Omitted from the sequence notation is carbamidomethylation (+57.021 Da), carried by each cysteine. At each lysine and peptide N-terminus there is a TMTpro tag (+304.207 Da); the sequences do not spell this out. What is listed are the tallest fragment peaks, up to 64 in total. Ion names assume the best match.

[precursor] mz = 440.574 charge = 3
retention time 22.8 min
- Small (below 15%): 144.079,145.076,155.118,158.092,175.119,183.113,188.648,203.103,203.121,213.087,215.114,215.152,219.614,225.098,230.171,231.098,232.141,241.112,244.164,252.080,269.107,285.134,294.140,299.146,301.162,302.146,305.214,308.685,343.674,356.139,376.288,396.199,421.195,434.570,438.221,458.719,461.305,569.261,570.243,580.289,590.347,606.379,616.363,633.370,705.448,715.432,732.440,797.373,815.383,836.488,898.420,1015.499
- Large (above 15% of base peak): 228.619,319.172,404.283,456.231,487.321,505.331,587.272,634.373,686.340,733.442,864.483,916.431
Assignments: y1 +R 175.119, y2 +G 232.141, y3 +S 319.172, y4 +H 456.231, y4 2+ 228.619, y5 +M 587.272, y5 2+ 294.140, y6 +V 686.340, y6 2+ 343.674, y7 +E 815.383, y8 +T 916.431, y8 2+ 458.719, b1 +V 404.283, b2 +T 505.331, b3 +E 634.373, b4 +V 733.442, b5 +M 864.483, y1-NH3 158.092, y2-NH3 215.114, y3-H2O 301.162, y3-NH3 302.146, y4-H2O 438.221, y4-H2O 2+ 219.614, y5-H2O 569.261, y5-NH3 570.243, y5-H2O 2+ 285.134, y7-H2O 797.373, y8-H2O 898.420, b2-H2O 487.321, b3-H2O 616.363, b4-H2O 715.432, a1 376.288, a3 606.379, a4 705.448, a5 836.488, precursor-H2O 3+ 434.570, TE-CO internal 203.103, TE-H2O internal 213.087, HS internal 225.098, TE internal 231.098, MH-CO internal 241.112, MH internal 269.107, MHS internal 356.139, tag ion 305.214
Top hit: VTEVMHSGR - 99%
Calculated mass: 1318.6988 Da; Intensity explained: 93%; Bonds covered: 8 of 8; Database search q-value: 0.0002; Source protein: Dedicator of cytokinesis protein 9 (Dock9, Q8BIK4); Protein's organism: Mus musculus; Order not shown by the fragments: none

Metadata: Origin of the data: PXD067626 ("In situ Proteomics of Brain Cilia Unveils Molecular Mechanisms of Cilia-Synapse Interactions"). Source species: Mus musculus. The sample: extract: streptavidin-enriched biotinylated proteins; fraction: fraction 5. Cleavage enzyme: trypsin. Fragmentation type: HCD.